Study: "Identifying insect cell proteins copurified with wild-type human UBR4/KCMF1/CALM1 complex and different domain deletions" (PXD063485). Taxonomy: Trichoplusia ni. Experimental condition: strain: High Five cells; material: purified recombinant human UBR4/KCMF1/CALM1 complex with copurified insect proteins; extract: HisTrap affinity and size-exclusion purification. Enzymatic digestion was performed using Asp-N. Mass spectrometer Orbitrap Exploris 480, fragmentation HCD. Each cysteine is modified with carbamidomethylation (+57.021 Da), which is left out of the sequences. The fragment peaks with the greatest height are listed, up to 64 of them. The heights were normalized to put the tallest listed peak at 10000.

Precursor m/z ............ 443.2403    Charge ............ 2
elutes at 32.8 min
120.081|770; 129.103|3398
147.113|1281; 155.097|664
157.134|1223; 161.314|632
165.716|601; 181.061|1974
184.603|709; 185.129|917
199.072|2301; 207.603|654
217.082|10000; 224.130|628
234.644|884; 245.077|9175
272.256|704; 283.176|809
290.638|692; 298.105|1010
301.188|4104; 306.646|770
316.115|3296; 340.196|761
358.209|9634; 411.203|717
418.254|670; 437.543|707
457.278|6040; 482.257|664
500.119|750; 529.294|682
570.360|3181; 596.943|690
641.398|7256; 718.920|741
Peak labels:
147.113: y1
301.188: y3
358.209: y4
457.278: y5
570.360: y6
641.398: y7
245.077: b2
316.115: b3
129.103: y1-18
283.176: y3-18
340.196: y4-18
298.105: b3-18
217.082: a2
157.134: int AL-28
185.129: int AL
Call: DEALVGPGK (90%)
Elemental formula: C38H64N10O14; Calculated monoisotopic mass: 884.4603 Da; Share of listed intensity explained: 78%; Bonds covered: 6 of 8; Taxon: Trichoplusia ni; Measured neutral mass: 884.466 Da